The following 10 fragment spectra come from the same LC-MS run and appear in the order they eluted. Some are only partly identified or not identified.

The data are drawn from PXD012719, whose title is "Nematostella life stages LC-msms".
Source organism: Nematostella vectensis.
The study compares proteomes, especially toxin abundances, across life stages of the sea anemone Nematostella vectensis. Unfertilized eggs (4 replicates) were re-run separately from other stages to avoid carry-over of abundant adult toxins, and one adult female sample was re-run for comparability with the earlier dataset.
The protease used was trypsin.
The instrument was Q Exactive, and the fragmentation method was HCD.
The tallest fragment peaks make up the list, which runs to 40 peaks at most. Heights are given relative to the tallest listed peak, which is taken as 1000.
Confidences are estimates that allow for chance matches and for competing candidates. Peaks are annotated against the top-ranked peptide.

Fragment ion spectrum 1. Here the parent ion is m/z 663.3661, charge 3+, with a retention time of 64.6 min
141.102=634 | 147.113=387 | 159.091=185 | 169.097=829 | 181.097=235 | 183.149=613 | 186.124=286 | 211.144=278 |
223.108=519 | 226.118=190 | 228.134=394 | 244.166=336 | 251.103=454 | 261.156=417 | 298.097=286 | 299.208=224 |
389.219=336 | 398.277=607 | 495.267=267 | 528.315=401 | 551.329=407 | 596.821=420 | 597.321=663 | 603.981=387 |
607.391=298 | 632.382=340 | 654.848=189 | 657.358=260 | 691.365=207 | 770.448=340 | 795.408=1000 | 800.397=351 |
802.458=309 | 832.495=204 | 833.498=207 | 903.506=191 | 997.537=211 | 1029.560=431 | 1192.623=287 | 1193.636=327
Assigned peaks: {"y7": 802.458, "y8 +T": 903.506, "y14^2+": 795.408, "b3 +LGK": 299.208, "b4 +V": 398.277, "b3-H2O^2+": 141.102, "precursor-NH3^3+": 657.358}
Interpretation: LGKVPVSC[+57.0215]KDTPGFIVNR picked at isotope +1 (0.60); or other (0.40)
Measured neutral mass: 1987.076 Da (M+1 peak)

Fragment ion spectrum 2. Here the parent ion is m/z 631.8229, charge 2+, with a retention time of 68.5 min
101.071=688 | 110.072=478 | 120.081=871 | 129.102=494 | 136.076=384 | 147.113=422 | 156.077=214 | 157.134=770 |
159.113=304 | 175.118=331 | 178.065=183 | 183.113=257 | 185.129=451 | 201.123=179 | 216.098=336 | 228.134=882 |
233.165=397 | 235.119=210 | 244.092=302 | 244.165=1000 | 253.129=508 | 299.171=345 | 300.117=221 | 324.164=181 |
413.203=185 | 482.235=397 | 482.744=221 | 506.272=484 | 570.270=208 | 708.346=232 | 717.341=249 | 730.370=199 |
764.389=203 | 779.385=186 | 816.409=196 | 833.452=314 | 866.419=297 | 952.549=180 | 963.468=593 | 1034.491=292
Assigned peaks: {"y1 +R": 175.118, "y4 +PYA": 506.272, "y6 +AM": 708.346, "y7 +A": 779.385, "y8 +S": 866.419, "y9 +P": 963.468, "y9^2+": 482.235, "b2 +LN": 228.134, "b3 +A": 299.171, "Imm-Y": 136.076}
Interpretation: LNAPSAAMPYAR picked at isotope +1 (0.99)
Modified residues: none
Monoisotopic mass: 1260.6285 Da
Measured neutral mass: 1261.631 Da (M+1 peak)
Stretches of unproven order: L1-N2, A7-M8, P9-A11

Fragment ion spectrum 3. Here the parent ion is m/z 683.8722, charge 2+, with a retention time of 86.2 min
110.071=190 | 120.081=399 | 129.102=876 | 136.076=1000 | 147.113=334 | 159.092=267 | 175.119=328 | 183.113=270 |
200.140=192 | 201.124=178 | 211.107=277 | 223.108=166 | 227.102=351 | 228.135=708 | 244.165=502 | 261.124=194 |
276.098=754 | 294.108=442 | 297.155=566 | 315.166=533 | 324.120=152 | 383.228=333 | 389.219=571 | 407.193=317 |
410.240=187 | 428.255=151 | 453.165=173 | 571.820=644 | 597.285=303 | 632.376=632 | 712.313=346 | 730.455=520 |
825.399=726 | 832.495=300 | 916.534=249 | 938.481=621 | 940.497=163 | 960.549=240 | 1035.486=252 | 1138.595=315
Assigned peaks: {"y1 +K": 147.113, "y2 +P": 244.165, "y5 +PYK": 632.376, "y7 +SL": 832.495, "y8 +Q": 960.549, "b2 +[+43.0058]-SY": 294.108, "b3 +L": 407.193, "y1-H2O": 129.102, "b2-H2O": 276.098, "internal-PYK": 389.219, "Imm-Y": 136.076}
Interpretation: [+43.0058]-SYLQSLPYKPK (0.85); or other (0.15)
Modified residues: carbamylation on the N-terminus
Monoisotopic mass: 1365.7293 Da
Precursor mass error: +0.4 ppm
Measured neutral mass: 1365.730 Da
Stretches of unproven order: S1-Y2, S5-L6, P7-K9
Another precursor seems to contribute: LNSLILDTYGEK (2+, m/z 683.37): b2 228.135, b3 315.166, y5 597.285, y6 712.313, y7 825.399, y8 938.481, y10 1138.595

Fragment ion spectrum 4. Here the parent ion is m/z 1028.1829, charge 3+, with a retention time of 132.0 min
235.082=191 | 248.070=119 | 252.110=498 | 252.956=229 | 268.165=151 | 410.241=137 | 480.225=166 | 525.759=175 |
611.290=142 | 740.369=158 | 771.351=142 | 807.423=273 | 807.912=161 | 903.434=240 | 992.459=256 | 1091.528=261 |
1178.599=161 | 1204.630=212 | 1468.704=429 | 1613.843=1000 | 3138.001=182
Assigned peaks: {"y9": 992.459, "y10 +V": 1091.528, "y11 +L": 1204.630, "y15": 1613.843, "y15^2+": 807.423, "b2 +NH": 252.110, "b4 +LD": 480.225, "b6 +IF": 740.369, "b7 +Y": 903.434, "b8^2+ +F": 525.759, "b12": 1468.704, "b2-NH3": 235.082, "b10-NH3^2+": 611.290, "internal-VPVN": 410.241}
Interpretation: NHLDIFYFSTMVPVNVLVSNAGNMDRK picked at isotope +1 (0.90)
Modified residues: none
Monoisotopic mass: 3080.5212 Da
Measured neutral mass: 3081.527 Da (M+1 peak)
Stretches of unproven order: N1-H2, L3-D4, I5-F6, S9-V12, P13-V16, S19-K27

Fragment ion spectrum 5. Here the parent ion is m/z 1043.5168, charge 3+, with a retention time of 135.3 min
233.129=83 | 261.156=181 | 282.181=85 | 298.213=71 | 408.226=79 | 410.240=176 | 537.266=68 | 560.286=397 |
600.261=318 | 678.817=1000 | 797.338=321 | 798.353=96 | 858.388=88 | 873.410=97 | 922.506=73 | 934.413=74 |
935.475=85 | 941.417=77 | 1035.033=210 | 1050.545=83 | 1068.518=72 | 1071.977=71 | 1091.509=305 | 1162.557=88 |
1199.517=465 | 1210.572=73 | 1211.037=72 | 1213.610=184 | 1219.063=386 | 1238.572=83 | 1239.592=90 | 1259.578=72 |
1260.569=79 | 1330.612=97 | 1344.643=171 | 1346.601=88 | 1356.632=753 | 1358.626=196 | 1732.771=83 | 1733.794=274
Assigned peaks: {"y5": 560.286, "y8 +QMD": 934.413, "y11 +PEV": 1259.578, "y12 +P": 1356.632, "y12^2+": 678.817, "b11": 1213.610, "internal-PAL": 282.181, "internal-PALQ": 410.240}
Interpretation: LVGDPNLEFVEM[+15.9949]PALQPPEVQMDPNMAK picked at isotope +3 (0.35); or LVGDPNLEFVEMP[+15.9949]ALQPPEVQMDPNMAK picked at isotope +3 (0.25); or other (0.40)
Measured neutral mass: 3127.529 Da (M+3 peak)

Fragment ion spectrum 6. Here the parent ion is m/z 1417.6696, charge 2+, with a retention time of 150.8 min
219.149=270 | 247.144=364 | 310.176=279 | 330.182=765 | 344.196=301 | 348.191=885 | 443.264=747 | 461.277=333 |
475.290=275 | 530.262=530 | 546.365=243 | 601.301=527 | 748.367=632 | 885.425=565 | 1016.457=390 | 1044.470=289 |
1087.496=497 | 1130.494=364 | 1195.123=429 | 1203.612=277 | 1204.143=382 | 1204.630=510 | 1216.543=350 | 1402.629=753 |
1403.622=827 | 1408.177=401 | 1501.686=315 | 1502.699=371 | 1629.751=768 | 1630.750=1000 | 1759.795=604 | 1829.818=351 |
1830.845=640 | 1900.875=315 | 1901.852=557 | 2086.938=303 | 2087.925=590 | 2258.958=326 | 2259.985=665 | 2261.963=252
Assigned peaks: {"y2 +YK": 310.176, "y4 +GY": 530.262, "y5 +A": 601.301, "y6 +F": 748.367, "y7 +H": 885.425, "y8 +M": 1016.457, "y9 +A": 1087.496, "y10 +E": 1216.543, "y11 +W": 1402.629, "y12 +V": 1501.686, "y14 +GA": 1629.751, "y16 +AE": 1829.818, "y17 +A": 1900.875, "y19 +GE": 2086.938, "y21 +GD": 2258.958, "b2 +VF": 247.144, "b3 +T": 348.191, "b4 +L": 461.277, "b3-H2O": 330.182, "b4-H2O": 443.264, "a2": 219.149, "precursor-NH3^2+": 1408.177, "internal-FTLL": 475.290, "y11 isotope": 1403.622, "y12 isotope": 1502.699, "y14 isotope": 1630.750, "y19 isotope": 2087.925}
Interpretation: VFTLLGDGEAAEGAVWEAMHFAGYYK picked at isotope +2 (0.99)
Modified residues: none
Monoisotopic mass: 2831.3265 Da
Measured neutral mass: 2833.325 Da (M+2 peak)
Stretches of unproven order: V1-F2, G6-D7, G8-E9, A11-E12, G13-A14, G23-Y24, Y25-K26

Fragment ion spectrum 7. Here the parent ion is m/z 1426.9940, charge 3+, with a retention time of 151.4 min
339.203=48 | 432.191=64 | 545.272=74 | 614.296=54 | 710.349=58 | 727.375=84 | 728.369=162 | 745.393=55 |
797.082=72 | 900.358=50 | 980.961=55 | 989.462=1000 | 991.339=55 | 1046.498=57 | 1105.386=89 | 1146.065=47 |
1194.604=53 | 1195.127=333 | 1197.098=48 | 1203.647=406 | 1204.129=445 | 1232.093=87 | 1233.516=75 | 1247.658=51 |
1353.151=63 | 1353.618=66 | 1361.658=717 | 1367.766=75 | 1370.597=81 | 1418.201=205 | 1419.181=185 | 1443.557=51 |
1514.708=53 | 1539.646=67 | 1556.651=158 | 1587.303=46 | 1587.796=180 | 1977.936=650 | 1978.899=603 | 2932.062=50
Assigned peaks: {"y7": 900.358, "y10 +YGL": 1233.516, "y11 +H": 1370.597, "y18": 1977.936, "y18^2+": 989.462, "y21^2+ +LSL": 1146.065, "y25^2+": 1361.658, "y26^2+ +I": 1418.201, "y29^2+ +PQI": 1587.303, "b8": 991.339, "b9 +N": 1105.386, "b12 +PQI": 1443.557, "b13 +I": 1556.651, "y18-NH3^2+": 980.961, "y25-NH3^2+": 1353.151, "b13-NH3": 1539.646, "b28-NH3^2+": 1514.708, "internal-PQI": 339.203, "internal-PYGN": 432.191, "internal-PYGNL": 545.272, "y29^2+ isotope": 1587.796}
Interpretation: WSDEDGWDNPQIIPYGNLSLPPAASALHYGLEC[+57.0215]FEGMK picked at isotope +1 (0.60); or other (0.40)
Measured neutral mass: 4277.960 Da (M+1 peak)

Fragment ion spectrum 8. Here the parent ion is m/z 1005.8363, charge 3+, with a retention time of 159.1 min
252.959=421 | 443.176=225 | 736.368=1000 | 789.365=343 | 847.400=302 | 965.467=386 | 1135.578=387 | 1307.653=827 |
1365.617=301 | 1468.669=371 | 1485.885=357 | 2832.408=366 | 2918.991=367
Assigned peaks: {"y6": 736.368, "y8 +TQ": 965.467, "y10 +GI": 1135.578, "y12 +AT": 1307.653, "y7-NH3": 847.400}
Interpretation: DNMVTHFTASFIAGTIATGITQPFDVMK picked at isotope +2 (0.35); or DN[+0.9840]MVTHFTASFIAGTIATGITQPFDVMK picked at isotope +1 (0.25); or other (0.40)
Measured neutral mass: 3014.487 Da (M+2 peak)

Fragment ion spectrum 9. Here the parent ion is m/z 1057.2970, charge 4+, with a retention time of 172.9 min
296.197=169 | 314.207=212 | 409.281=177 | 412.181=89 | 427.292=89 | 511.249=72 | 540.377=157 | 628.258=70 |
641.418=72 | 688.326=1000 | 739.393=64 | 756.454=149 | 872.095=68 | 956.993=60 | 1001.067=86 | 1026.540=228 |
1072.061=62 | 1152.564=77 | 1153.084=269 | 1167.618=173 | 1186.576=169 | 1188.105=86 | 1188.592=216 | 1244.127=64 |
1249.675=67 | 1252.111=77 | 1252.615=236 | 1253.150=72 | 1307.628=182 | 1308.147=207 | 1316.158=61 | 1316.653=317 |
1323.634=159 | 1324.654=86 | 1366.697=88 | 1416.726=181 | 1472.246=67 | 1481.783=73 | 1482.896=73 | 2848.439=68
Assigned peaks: {"y8": 688.326, "y13": 1186.576, "y14 +H": 1323.634, "y19^2+": 956.993, "y22^2+ +YEV": 1152.564, "y23^2+ +A": 1188.105, "y24^2+ +Q": 1252.111, "y25^2+ +Q": 1316.158, "b3 +LLS": 314.207, "b4 +L": 427.292, "b5 +L": 540.377, "b6 +T": 641.418, "b7 +D": 756.454, "b11": 1167.618, "y25-NH3^2+": 1307.628, "b3-H2O": 296.197, "b4-H2O": 409.281, "b12-NH3": 1249.675, "internal-PANE": 412.181, "internal-PANEV": 511.249, "y24^2+ isotope": 1252.615, "y25^2+ isotope": 1316.653}
Interpretation: LLSLLTDPANEVQTVQQAYEVYLSLLHGLVNDPGGAGDSK picked at isotope +1 (0.75); or LLSLLTDPANEVQTVQQ[+0.9840]AYEVYLSLLHGLVNDPGGAGDSK (0.10); or other (0.15)
Measured neutral mass: 4225.159 Da (M+1 peak)

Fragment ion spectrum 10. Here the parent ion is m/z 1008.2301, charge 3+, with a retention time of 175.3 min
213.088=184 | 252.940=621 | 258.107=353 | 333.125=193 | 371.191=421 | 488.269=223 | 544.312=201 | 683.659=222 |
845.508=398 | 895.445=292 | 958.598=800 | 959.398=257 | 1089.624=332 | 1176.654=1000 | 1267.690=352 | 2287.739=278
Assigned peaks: {"y8": 845.508, "y9 +I": 958.598, "y10 +M": 1089.624, "y11 +S": 1176.654, "y23^2+": 1267.690, "b5": 488.269, "b3-H2O": 258.107, "b4-H2O": 371.191}
Interpretation: STSIVGLTDEFVKLEILSMINVGLTTLK picked at isotope +1 (0.60); or other (0.40)
Measured neutral mass: 3021.668 Da (M+1 peak)